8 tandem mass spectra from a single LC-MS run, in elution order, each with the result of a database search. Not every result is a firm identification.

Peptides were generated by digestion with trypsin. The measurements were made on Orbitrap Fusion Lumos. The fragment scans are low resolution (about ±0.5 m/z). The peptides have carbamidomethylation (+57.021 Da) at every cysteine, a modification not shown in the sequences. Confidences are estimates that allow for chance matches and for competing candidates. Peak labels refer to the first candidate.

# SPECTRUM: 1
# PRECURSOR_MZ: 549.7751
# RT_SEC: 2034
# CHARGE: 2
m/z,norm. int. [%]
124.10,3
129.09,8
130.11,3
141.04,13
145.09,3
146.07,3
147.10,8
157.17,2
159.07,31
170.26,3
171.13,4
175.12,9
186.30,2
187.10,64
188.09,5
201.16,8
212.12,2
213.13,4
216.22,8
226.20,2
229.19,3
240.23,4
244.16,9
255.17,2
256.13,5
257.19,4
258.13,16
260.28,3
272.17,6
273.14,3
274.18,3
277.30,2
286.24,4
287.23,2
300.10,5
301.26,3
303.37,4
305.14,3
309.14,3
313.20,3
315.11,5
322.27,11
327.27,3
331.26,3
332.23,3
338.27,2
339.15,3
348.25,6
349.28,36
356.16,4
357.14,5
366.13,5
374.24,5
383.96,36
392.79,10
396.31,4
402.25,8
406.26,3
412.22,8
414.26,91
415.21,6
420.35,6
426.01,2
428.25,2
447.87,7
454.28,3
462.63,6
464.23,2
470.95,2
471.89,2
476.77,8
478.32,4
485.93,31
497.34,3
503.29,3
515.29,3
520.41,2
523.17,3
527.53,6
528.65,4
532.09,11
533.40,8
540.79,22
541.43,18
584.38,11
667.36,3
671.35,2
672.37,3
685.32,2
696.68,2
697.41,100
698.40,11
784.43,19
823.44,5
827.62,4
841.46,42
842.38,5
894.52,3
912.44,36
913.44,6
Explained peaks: 157.17 = y1-H2O | 159.07 = a2 | 175.12 = y1 | 187.10 = b2 | 315.11 = b3 | 349.28 = y5^2+ | 392.79 = y6^2+ | 402.25 = b4 | 540.79 = precursor-H2O^2+ | 697.41 = y5 | 698.40 = y5 isotope | 784.43 = y6 | 894.52 = y7-H2O | 912.44 = y7 | 913.44 = y7 isotope
First choice: GEKSFTHHR, more likely than not

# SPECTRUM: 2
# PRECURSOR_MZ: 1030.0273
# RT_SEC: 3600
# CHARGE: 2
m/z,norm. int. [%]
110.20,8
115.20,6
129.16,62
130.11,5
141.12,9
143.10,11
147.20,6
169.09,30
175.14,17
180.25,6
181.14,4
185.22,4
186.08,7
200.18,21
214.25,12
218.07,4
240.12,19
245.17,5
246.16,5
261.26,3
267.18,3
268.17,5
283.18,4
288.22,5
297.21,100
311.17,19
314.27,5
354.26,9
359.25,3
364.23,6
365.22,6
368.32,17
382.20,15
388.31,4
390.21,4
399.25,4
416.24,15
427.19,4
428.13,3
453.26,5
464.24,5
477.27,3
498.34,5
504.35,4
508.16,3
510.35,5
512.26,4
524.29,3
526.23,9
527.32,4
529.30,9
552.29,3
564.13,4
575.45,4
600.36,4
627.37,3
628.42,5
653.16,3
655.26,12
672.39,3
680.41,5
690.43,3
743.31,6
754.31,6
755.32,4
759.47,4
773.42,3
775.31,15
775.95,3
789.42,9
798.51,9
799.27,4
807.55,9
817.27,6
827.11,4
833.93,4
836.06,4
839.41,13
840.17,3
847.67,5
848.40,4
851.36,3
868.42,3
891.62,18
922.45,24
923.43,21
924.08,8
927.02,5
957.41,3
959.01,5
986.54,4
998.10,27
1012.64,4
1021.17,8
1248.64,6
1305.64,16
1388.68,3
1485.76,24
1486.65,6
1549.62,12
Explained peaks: 143.10 = b2 | 175.14 = y1 | 186.08 = a3 | 214.25 = b3 | 246.16 = y2 | 283.18 = a4 | 311.17 = b4 | 354.26 = a5 | 359.25 = y3 | 364.23 = b5-H2O | 382.20 = b5 | 399.25 = y4-NH3 | 416.24 = y4 | 510.35 = b6 | 512.26 = y5-NH3 | 529.30 = y5 | 628.42 = y6 | 754.31 = b8 | 755.32 = b8 isotope | 759.47 = y7 | 775.31 = y14^2+ | 839.41 = y15^2+ | 922.45 = y8 | 959.01 = y18^2+ | 1021.17 = precursor-H2O^2+ | 1248.64 = y11 | 1305.64 = y12 | 1549.62 = y14
First choice: AAAPAKPM[+15.9949]GPNDYMVIGLAR, almost certain
Mods: oxidation on M8 | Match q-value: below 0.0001

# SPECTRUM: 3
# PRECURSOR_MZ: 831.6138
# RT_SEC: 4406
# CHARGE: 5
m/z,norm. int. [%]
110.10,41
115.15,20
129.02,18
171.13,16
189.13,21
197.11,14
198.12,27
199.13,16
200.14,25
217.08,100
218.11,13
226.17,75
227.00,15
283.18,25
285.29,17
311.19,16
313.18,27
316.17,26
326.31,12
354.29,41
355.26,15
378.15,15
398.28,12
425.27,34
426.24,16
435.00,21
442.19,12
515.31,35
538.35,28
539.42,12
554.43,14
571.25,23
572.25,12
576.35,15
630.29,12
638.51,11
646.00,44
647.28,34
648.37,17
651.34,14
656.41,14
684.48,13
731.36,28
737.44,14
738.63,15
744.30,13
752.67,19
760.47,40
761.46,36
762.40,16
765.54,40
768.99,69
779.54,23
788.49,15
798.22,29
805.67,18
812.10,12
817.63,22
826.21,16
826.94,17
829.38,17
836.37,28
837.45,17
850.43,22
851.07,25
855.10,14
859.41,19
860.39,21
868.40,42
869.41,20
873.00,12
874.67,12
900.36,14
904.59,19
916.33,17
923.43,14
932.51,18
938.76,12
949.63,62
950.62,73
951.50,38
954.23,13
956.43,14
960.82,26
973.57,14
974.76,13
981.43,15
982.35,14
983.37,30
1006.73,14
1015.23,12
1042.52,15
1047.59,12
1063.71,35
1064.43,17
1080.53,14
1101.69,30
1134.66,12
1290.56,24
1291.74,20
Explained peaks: 110.10 = Imm-H | 189.13 = a2 | 217.08 = b2 | 316.17 = b3 | 378.15 = y3 | 515.31 = y4 | 630.29 = y5 | 646.00 = y11^2+ | 731.36 = y6 | 760.47 = b23^3+ | 788.49 = b17^2+ | 805.67 = y14^2+ | 850.43 = y7-H2O | 868.40 = y7 | 981.43 = y8 | 1290.56 = y11 or y22^2+
First choice: TDVPQGSAILGAISGAHHVHQMAEHYGVPVILHTDHCAK, highly likely
Mods: only the fixed ones | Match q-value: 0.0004

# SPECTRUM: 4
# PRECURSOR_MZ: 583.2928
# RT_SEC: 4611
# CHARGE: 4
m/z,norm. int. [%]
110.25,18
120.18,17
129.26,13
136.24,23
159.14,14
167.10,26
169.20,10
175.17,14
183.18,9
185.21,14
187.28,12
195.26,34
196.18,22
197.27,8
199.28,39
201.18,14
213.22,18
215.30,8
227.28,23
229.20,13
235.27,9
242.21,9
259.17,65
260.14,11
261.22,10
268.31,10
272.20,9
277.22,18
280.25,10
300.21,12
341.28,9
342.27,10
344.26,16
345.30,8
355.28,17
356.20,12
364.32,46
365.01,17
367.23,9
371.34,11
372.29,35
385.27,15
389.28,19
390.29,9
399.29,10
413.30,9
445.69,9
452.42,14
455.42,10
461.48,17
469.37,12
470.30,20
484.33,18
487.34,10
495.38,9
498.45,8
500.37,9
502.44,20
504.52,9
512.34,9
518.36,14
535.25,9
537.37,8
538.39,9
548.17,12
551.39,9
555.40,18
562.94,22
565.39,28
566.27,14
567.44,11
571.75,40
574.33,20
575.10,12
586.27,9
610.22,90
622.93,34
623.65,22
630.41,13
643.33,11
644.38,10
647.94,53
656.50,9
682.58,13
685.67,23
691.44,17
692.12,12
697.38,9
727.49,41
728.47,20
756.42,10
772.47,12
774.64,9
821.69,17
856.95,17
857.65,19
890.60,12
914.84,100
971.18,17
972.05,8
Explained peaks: 110.25 = Imm-H | 136.24 = Imm-Y | 175.17 = y1 | 195.26 = y3^2+ | 259.17 = b2-H2O | 277.22 = b2 | 364.32 = y6^2+ | 372.29 = b3-H2O or y3-NH3 | 389.28 = y3 | 502.44 = y4 | 571.75 = y14^3+ | 574.33 = y9^2+ | 610.22 = y15^3+ | 622.93 = y10^2+ | 630.41 = y5 | 647.94 = y16^3+ or b11-H2O^2+ | 691.44 = y11^2+ | 727.49 = y6 | 728.47 = y6 isotope | 821.69 = y13^2+ | 856.95 = y14^2+ | 890.60 = y7 | 914.84 = y15^2+ or b15^2+ | 971.18 = y16^2+
First choice: EM[+15.9949]LLDAMEHPEKYPQLTIR, almost certain
Mods: oxidation on M2 | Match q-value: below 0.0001

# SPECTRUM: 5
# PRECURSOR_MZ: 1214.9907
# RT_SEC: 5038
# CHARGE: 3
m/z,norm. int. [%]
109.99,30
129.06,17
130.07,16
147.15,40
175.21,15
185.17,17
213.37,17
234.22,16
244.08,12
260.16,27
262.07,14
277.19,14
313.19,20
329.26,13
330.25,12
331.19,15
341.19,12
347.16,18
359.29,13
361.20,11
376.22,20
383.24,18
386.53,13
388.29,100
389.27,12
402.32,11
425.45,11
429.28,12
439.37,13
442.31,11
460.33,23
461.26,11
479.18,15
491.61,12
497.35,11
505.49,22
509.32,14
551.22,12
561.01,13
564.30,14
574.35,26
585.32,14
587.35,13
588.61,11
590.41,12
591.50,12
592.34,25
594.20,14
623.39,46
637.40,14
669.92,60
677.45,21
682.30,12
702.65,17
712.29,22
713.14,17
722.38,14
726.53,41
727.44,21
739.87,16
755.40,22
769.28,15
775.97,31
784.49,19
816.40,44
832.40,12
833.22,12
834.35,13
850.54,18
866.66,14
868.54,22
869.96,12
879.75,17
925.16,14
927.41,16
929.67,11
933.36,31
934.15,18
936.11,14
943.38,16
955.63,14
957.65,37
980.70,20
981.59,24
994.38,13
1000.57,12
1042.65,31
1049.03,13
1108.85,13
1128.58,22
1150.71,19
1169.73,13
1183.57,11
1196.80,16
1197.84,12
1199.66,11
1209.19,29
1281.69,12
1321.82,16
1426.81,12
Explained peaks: 109.99 = Imm-H | 129.06 = y1-H2O | 147.15 = y1 | 260.16 = y2 | 313.19 = y3-H2O | 331.19 = y3 | 388.29 = y4 | 389.27 = y4 isotope | 574.35 = y6 | 669.92 = b14^2+ | 726.53 = b15^2+ | 775.97 = b16^2+ | 784.49 = b8 | 816.40 = y8 | 933.36 = y18^2+ | 957.65 = b19^2+ | 1000.57 = y10 | 1042.65 = b21-H2O^2+ | 1108.85 = b22^2+ | 1128.58 = y11 | 1281.69 = b13 | 1321.82 = b26^2+ | 1426.81 = y14
First choice: VAGEALSRPVVSDGIVLIHTSNGQLQALNQADGAIK with an M+1 precursor, highly likely
Mods: none

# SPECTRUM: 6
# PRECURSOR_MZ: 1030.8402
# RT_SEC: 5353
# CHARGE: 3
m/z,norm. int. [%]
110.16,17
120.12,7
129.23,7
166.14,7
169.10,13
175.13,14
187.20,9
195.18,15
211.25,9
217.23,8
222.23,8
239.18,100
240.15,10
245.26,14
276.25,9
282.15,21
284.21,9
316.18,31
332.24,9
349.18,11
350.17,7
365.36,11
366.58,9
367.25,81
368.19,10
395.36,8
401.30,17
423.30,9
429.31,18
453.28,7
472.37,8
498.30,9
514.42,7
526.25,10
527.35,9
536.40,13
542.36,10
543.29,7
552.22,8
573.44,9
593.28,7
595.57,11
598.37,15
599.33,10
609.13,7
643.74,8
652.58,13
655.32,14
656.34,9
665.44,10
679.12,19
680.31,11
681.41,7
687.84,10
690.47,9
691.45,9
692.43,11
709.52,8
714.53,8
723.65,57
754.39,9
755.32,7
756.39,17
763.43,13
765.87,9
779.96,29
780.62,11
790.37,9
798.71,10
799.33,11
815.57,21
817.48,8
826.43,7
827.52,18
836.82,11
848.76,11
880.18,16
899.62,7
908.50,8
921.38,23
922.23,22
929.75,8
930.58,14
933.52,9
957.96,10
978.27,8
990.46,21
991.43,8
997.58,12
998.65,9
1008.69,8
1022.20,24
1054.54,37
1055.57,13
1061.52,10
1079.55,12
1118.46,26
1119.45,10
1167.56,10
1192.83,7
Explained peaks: 110.16 = Imm-H | 120.12 = Imm-F | 175.13 = y1 | 211.25 = a2 | 239.18 = b2 | 276.25 = y2 | 349.18 = b3-H2O | 367.25 = b3 | 368.19 = b3 isotope | 423.30 = y3 | 536.40 = y4 | 573.44 = b11^2+ | 593.28 = b5-H2O | 687.84 = b14^2+ | 714.53 = b15-H2O^2+ | 723.65 = b15^2+ | 756.39 = y6 | 763.43 = b7-H2O | 779.96 = b16^2+ | 815.57 = b17^2+ | 827.52 = y7 | 880.18 = b18^2+ | 930.58 = b19^2+ | 1061.52 = y9 | 1118.46 = y10 | 1119.45 = y10 isotope
First choice: THQPFGLLHGGASAALAETLGSM[+15.9949]AGYLM[+15.9949]TR, almost certain
Mods: oxidation on M23 and oxidation on M28 | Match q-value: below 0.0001

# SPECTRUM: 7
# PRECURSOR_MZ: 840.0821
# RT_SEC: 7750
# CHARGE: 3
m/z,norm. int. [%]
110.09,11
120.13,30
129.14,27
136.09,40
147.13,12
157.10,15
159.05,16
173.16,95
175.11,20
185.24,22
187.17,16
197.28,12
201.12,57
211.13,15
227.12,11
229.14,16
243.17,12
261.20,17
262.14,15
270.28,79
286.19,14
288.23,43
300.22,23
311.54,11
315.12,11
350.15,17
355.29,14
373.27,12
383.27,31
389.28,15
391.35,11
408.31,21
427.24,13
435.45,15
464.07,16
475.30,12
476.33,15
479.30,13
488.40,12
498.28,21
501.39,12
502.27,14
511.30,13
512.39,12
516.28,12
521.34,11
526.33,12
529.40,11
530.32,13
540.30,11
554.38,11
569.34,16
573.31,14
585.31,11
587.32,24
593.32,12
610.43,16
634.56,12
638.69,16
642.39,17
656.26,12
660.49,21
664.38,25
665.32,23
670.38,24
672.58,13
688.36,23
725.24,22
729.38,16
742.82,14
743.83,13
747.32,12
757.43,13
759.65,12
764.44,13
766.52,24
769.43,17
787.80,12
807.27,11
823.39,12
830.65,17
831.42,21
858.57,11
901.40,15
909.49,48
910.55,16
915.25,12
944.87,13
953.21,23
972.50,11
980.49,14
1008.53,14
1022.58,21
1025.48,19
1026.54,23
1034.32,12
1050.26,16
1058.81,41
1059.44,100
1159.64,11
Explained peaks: 120.13 = Imm-F | 129.14 = y1-H2O | 136.09 = Imm-Y | 147.13 = y1 | 159.05 = Imm-W | 173.16 = a2 | 201.12 = b2 | 261.20 = y2 | 270.28 = b3-H2O | 288.23 = b3 | 383.27 = b4-H2O | 408.31 = y3 | 479.30 = y4 | 498.28 = b5 | 642.39 = y5 | 831.42 = y14^2+ | 901.40 = y8 | 953.21 = y16^2+ | 972.50 = y9 | 1058.81 = y18^2+ | 1059.44 = y10 | 1159.64 = b10
First choice: SISIPDQDRFWLSAGTTYAFNK with an M+1 precursor, highly likely
Mods: none

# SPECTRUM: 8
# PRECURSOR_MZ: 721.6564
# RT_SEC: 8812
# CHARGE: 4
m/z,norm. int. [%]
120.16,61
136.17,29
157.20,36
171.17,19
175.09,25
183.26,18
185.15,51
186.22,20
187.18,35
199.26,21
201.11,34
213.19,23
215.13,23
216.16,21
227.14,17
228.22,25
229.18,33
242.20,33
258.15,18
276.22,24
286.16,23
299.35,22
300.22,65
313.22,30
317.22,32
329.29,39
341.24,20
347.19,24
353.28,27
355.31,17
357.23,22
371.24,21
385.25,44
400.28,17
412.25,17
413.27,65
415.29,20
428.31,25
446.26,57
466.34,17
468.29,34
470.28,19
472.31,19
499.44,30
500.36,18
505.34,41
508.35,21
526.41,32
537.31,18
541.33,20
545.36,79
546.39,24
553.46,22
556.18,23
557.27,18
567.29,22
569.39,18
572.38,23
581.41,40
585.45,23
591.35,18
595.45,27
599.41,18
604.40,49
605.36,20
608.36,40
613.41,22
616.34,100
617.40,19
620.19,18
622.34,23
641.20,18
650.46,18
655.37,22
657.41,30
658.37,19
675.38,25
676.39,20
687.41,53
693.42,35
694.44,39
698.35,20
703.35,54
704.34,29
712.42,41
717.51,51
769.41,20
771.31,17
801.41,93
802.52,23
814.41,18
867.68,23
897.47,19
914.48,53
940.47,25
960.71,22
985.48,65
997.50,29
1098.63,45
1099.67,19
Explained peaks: 120.16 = Imm-F | 157.20 = a2 or y1-H2O | 175.09 = y1 | 185.15 = b2 | 300.22 = b3 | 317.22 = y3 | 413.27 = b4 | 446.26 = y4 | 508.35 = b5-H2O | 526.41 = b5 | 545.36 = y5 | 546.39 = y5 isotope | 613.41 = b6 | 616.34 = y6 | 617.40 = y6 isotope | 687.41 = y7 | 694.44 = b7-H2O | 712.42 = b7 | 801.41 = y8 | 802.52 = y8 isotope | 897.47 = y9-NH3 | 914.48 = y9 | 985.48 = y10 | 997.50 = b10 | 1098.63 = y11 | 1099.67 = y11 isotope
First choice: IADIISVIDGIAFQTNILALNAAVEAAR with an M+1 precursor, highly likely
Mods: none